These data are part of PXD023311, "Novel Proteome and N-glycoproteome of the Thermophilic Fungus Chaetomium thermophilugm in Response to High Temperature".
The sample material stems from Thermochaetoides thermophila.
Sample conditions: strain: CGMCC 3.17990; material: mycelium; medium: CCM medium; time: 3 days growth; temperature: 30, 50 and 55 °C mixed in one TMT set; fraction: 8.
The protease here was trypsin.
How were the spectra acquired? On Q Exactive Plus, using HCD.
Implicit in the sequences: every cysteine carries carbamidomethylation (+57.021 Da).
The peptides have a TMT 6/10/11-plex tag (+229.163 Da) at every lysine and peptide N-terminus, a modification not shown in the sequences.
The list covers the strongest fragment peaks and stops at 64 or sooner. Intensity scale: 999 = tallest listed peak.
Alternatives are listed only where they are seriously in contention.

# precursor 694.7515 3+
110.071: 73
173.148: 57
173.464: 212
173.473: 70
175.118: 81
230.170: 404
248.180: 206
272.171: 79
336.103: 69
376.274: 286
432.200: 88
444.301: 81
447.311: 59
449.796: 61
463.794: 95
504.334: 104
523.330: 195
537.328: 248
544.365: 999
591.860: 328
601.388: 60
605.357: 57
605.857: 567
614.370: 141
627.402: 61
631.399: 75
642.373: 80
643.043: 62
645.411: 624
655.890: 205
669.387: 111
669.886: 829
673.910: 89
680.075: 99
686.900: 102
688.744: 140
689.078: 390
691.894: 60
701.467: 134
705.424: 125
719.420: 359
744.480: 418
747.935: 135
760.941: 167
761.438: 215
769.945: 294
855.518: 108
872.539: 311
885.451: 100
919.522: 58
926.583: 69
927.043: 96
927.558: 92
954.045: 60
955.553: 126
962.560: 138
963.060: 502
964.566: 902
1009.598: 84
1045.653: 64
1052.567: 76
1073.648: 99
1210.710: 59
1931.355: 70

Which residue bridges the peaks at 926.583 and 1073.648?
With a residue mass of 147.068, phenylalanine (F) matches the gap of 147.065.

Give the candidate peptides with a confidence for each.
GGKPQFHQVTPAK 99%

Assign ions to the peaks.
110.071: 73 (H immonium)
173.148: 57 (unknown)
173.464: 212 (unknown)
173.473: 70 (unknown)
175.118: 81 (unknown)
230.170: 404 (intact tag)
248.180: 206 (unknown)
272.171: 79 (unknown)
336.103: 69 (unknown)
376.274: 286 (y1+)
432.200: 88 (unknown)
444.301: 81 (unknown)
447.311: 59 (y2+)
449.796: 61 (unknown)
463.794: 95 (b5++)
504.334: 104 (unknown)
523.330: 195 (unknown)
537.328: 248 (b6++)
544.365: 999 (y3+)
591.860: 328 (unknown)
601.388: 60 (unknown)
605.357: 57 (unknown)
605.857: 567 (b7++)
614.370: 141 (unknown)
627.402: 61 (y4-H2O+)
631.399: 75 (unknown)
642.373: 80 (unknown)
643.043: 62 (unknown)
645.411: 624 (y4+)
655.890: 205 (unknown)
669.387: 111 (unknown)
669.886: 829 (b8++)
673.910: 89 (unknown)
680.075: 99 (unknown)
686.900: 102 (unknown)
688.744: 140 (prec-H2O+++)
689.078: 390 (prec-NH3+++)
691.894: 60 (unknown)
701.467: 134 (b3+)
705.424: 125 (unknown)
719.420: 359 (b9++)
744.480: 418 (y5+)
747.935: 135 (unknown)
760.941: 167 (b10-H2O++)
761.438: 215 (b10-NH3++)
769.945: 294 (b10++)
855.518: 108 (y6-NH3+)
872.539: 311 (y6+)
885.451: 100 (unknown)
919.522: 58 (unknown)
926.583: 69 (b5+)
927.043: 96 (unknown)
927.558: 92 (unknown)
954.045: 60 (unknown)
955.553: 126 (unknown)
962.560: 138 (unknown)
963.060: 502 (unknown)
964.566: 902 (unknown)
1009.598: 84 (y7+)
1045.653: 64 (a6+)
1052.567: 76 (unknown)
1073.648: 99 (b6+)
1210.710: 59 (b7+)
1931.355: 70 (unknown)

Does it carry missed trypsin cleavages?
Missed cleavages: none.

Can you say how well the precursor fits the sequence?
Theoretical m/z = 694.7524, thus error = -1.3 ppm.